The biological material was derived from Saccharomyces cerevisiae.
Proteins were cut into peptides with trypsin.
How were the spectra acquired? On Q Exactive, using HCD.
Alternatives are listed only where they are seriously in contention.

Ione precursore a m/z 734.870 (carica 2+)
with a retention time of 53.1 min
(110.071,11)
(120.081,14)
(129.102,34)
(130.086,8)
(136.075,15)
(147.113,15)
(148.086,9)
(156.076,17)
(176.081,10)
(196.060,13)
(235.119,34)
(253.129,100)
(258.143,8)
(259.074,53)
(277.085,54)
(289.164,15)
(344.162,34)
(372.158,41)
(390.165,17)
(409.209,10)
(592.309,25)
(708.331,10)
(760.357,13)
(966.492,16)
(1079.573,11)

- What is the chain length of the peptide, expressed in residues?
  It contains 13 residues.

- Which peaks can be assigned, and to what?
  156.076: y1 +H; 253.129: y2 +P; 592.309: y5 +PLE; 966.492: y9; 1079.573: y10 +I; 277.085: b2 +EM[+15.9949]; 390.165: b3 +I; 235.119: y2-H2O; 259.074: b2-H2O; 372.158: b3-H2O; 110.071: imm H

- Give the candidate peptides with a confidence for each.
  EM[+15.9949]IISSLSPLEPH
Assignment confidence: near certain, 99%

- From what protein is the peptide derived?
  N-terminal acetyltransferase A complex subunit NAT1 (NAT1, P12945), residues 832 to 844.

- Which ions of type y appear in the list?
  y1, y2, y5, y9 and y10.

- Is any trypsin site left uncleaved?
  The peptide contains none.